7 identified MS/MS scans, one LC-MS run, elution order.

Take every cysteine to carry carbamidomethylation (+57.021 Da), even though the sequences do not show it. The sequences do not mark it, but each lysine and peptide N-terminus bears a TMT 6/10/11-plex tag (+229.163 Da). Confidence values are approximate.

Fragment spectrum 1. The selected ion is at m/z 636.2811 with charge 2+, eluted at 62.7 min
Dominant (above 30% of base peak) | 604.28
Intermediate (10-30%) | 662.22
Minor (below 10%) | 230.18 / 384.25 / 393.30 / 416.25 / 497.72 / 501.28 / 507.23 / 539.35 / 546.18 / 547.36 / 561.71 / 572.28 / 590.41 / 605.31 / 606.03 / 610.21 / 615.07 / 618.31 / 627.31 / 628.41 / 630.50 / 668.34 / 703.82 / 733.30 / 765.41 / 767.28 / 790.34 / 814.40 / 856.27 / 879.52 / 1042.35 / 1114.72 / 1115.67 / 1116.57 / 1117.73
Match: WMDQM(+15.99)CR, 90%
Explained peaks: 610.21 -> y4; 627.31 -> precursor-18(2+); 662.22 -> b3

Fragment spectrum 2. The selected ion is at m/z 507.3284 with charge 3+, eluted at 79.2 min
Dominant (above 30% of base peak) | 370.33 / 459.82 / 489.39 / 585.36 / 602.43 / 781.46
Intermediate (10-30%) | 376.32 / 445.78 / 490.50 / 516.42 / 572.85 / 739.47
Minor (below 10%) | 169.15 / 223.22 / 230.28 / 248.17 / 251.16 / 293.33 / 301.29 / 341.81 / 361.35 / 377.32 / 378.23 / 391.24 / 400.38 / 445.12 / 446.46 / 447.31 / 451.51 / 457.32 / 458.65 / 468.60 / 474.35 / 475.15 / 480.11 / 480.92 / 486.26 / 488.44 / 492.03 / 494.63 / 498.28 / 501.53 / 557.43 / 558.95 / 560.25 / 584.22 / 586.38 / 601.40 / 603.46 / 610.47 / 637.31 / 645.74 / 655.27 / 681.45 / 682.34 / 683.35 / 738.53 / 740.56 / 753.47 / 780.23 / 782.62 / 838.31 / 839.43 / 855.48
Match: AVGQPVHLLK, 99%
Explained peaks: 341.81 -> b5(2+); 370.33 -> y4(2+); 376.32 -> y1; 377.32 -> y1 13C; 391.24 -> b6(2+); 400.38 -> b2; 457.32 -> b3; 459.82 -> b7(2+); 468.60 -> y6(2+); 489.39 -> y2; 490.50 -> y2 13C; 501.53 -> precursor-18(3+); 516.42 -> b8(2+); 572.85 -> b9(2+); 585.36 -> b4; 586.38 -> b4 13C; 602.43 -> y3; 603.46 -> y3 13C; 739.47 -> y4; 740.56 -> y4 13C; 781.46 -> b6; 782.62 -> b6 13C

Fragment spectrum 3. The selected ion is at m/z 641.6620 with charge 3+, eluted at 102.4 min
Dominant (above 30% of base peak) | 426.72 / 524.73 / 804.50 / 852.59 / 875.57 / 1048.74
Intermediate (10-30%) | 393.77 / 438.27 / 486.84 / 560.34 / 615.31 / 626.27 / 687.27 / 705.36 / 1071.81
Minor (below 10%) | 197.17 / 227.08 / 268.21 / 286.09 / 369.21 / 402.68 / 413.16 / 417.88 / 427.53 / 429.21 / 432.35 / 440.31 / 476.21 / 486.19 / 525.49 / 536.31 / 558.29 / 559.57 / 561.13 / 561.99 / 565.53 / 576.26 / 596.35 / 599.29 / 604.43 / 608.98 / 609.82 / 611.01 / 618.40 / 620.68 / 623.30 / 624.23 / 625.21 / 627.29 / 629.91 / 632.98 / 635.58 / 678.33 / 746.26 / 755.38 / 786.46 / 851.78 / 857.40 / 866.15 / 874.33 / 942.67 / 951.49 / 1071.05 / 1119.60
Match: SDWSVAPVPEWAGHR, 99%
Explained peaks: 369.21 -> y3; 402.68 -> b5(2+); 426.72 -> y7(2+); 432.35 -> b2; 438.27 -> b6(2+); 440.31 -> y4; 476.21 -> y8(2+); 486.84 -> b7(2+); 524.73 -> y9(2+); 560.34 -> y10(2+); 609.82 -> y11(2+); 618.40 -> b3; 626.27 -> y5; 627.29 -> y5 13C; 687.27 -> b4-18; 705.36 -> b4; 755.38 -> y6; 786.46 -> b5-18; 804.50 -> b5; 852.59 -> y7; 866.15 -> b14-18(2+); 875.57 -> b6; 951.49 -> y8; 1048.74 -> y9; 1071.81 -> b8; 1119.60 -> y10

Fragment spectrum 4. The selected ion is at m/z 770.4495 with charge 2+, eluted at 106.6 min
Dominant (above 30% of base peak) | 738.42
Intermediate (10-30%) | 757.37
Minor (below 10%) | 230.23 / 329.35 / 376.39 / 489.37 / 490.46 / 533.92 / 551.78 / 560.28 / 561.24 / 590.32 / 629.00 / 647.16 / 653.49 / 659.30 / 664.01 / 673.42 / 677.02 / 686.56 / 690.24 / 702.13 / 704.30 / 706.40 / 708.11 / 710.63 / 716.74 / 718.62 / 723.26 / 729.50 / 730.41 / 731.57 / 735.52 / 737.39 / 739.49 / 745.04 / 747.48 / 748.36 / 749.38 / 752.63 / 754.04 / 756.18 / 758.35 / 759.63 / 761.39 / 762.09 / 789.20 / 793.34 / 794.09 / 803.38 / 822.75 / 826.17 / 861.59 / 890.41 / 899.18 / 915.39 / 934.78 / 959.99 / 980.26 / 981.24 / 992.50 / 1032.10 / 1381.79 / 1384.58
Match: VMTELM(+15.99)TIK, 90%
Explained peaks: 329.35 -> b1; 376.39 -> y1; 489.37 -> y2; 490.46 -> y6(2+); 561.24 -> b3; 590.32 -> y3; 737.39 -> y4; 761.39 -> precursor-18(2+); 803.38 -> b5

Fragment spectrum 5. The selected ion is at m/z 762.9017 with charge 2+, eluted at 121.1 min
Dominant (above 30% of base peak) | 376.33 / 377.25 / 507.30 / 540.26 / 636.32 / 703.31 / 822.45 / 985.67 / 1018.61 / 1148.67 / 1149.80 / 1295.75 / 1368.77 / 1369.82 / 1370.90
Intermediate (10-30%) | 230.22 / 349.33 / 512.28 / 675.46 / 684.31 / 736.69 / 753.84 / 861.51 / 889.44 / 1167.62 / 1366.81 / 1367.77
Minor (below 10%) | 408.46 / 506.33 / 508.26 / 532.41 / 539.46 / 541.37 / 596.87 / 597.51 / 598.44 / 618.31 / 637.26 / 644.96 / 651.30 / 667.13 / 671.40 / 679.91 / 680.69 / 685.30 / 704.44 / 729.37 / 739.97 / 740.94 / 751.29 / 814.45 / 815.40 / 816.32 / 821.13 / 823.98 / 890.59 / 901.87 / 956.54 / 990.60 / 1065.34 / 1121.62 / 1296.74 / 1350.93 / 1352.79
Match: FYYWEMK, 99%
Explained peaks: 349.33 -> a1; 376.33 -> y1; 377.25 -> b1; 507.30 -> y2; 508.26 -> y2 13C; 512.28 -> a2; 540.26 -> b2; 541.37 -> b2 13C; 618.31 -> y3-18; 636.32 -> y3; 637.26 -> y3 13C; 675.46 -> a3; 703.31 -> b3; 704.44 -> b3 13C; 753.84 -> precursor-18(2+); 822.45 -> y4; 861.51 -> a4; 889.44 -> b4; 890.59 -> b4 13C; 985.67 -> y5; 990.60 -> a5; 1018.61 -> b5; 1121.62 -> a6; 1148.67 -> y6; 1149.80 -> y6 13C

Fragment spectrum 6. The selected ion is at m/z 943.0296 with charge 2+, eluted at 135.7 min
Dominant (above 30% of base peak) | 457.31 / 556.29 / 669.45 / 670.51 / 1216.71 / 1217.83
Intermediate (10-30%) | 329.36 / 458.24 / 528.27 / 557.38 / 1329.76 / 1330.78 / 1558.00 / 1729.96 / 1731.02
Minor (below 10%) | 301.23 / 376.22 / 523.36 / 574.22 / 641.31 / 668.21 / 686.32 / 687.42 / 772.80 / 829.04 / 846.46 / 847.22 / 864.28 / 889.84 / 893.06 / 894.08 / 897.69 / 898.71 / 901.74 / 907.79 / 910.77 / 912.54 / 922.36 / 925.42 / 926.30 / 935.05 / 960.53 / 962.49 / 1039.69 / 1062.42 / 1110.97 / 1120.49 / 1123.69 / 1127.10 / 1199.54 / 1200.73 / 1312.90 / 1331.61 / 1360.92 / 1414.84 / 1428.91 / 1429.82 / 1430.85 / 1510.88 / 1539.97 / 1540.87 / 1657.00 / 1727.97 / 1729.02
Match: VQVLPCLCYFK, 99%
Explained peaks: 301.23 -> a1; 329.36 -> b1; 376.22 -> y1; 457.31 -> b2; 458.24 -> b2 13C; 523.36 -> y2; 528.27 -> a3; 556.29 -> b3; 557.38 -> b3 13C; 669.45 -> b4; 686.32 -> y3; 687.42 -> y3 13C; 846.46 -> y4; 1039.69 -> b7; 1216.71 -> y7; 1329.76 -> y8; 1428.91 -> y9

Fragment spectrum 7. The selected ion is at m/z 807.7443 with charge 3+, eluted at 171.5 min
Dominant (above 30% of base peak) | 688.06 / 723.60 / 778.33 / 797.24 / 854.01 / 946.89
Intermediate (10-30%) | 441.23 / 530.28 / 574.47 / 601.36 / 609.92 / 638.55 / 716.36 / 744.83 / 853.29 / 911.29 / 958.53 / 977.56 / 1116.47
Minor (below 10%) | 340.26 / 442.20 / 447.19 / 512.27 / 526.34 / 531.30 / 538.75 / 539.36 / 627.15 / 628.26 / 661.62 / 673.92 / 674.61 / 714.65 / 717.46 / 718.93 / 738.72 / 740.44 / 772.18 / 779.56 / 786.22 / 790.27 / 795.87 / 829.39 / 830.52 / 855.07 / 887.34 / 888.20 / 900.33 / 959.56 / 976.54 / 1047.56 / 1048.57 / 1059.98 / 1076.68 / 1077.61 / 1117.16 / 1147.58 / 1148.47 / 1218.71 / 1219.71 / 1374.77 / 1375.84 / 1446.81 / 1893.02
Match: GAQFDDGGVAAGVAFLDAPELTA, 90%
Explained peaks: 340.26 -> b2-18; 512.27 -> y5-18; 530.28 -> y5; 531.30 -> y5 13C; 574.47 -> b10(2+); 601.36 -> y6; 609.92 -> b11(2+); 638.55 -> b12(2+); 688.06 -> b13(2+); 716.36 -> y7; 717.46 -> y7 13C; 723.60 -> b14(2+); 797.24 -> b15(2+); 829.39 -> y8; 830.52 -> y8 13C; 853.29 -> b16(2+); 911.29 -> b17(2+); 946.89 -> b18(2+); 958.53 -> y9-18; 976.54 -> y9; 977.56 -> b8; 1047.56 -> y10; 1059.98 -> b20(2+); 1076.68 -> b9; 1077.61 -> b9 13C; 1116.47 -> b21(2+); 1147.58 -> b10; 1148.47 -> b10 13C; 1218.71 -> b11; 1219.71 -> b11 13C; 1374.77 -> b13; 1375.84 -> b13 13C

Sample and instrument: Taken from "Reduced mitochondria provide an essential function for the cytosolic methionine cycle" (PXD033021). The sample derives from Paratrimastix pyriformis. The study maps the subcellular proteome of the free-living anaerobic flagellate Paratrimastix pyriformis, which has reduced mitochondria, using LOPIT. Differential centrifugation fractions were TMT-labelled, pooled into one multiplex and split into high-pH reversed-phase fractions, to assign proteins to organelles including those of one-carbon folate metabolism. Recorded for this sample: material: cells; tmt channels: differential centrifugation subcellular fractions (LOPIT). The proteins underwent trypsin digestion. Spectra were acquired by CID fragmentation; the instrument was Orbitrap Fusion. The fragment scans are low resolution (about ±0.5 m/z).